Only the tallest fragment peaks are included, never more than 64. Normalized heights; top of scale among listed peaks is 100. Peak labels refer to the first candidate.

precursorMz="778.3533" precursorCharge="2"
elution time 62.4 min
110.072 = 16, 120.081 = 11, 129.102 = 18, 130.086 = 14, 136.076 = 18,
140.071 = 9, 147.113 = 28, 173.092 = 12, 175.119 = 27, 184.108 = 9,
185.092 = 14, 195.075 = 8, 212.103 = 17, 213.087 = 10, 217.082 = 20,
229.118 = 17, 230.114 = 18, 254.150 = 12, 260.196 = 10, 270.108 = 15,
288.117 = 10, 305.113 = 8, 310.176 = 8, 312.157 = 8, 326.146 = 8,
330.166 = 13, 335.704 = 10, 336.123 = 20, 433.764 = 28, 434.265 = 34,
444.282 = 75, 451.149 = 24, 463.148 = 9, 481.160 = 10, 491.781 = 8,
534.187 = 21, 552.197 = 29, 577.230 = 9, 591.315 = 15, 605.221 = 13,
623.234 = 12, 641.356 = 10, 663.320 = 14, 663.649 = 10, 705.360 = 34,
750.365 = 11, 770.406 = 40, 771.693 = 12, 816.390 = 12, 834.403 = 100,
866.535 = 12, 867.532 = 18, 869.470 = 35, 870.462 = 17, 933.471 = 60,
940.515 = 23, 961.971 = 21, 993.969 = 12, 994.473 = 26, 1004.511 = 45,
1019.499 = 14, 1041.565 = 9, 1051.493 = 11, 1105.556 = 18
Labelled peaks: y1+ +K 147.11; y2+ +L 260.20; y4+ +PS 444.28; y5+ +M[Oxidation] 591.32; y6+ +N 705.36; y7+ +E 834.40; y8+ +V 933.47; y9+ +A 1004.51; y10+ +T 1105.56; b3+ +AC[Trioxidation]L 336.12; b4+ +D 451.15; b5+ +T 552.20; b6+ +A 623.23; y1-H2O+ 129.10; y1-NH3+ 130.09; y7-CH4SO+ 770.41; y7-H2O+ 816.39; y8-CH4SO+ 869.47; y9-CH4SO+ 940.52; b5-H2O+ 534.19; b6-H2O+ 605.22; TA internal 173.09; PS internal 185.09; DT internal 217.08; LD internal 229.12; DTA-H2O internal 270.11; DTA internal 288.12; LDT-H2O internal 312.16; LDT internal 330.17; C[Trioxidation]LDT internal 481.16
Putative IDs:
1) AC[Trioxidation]LDTAVENM[Oxidation]PSLK - 85%
2) anything else - 15%
Calculated mass: 1554.6906 Da
Explained intensity: 62%
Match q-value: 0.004
Taxon: Homo sapiens
Precursor neutral mass: 1554.692 Da

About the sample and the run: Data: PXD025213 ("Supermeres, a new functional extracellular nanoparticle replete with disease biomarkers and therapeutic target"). Material from Homo sapiens was analysed. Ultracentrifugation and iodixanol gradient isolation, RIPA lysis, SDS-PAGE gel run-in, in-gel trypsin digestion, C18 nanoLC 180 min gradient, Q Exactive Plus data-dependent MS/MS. The proteins had been digested by trypsin. Recorded with HCD fragmentation (instrument: Q Exactive Plus).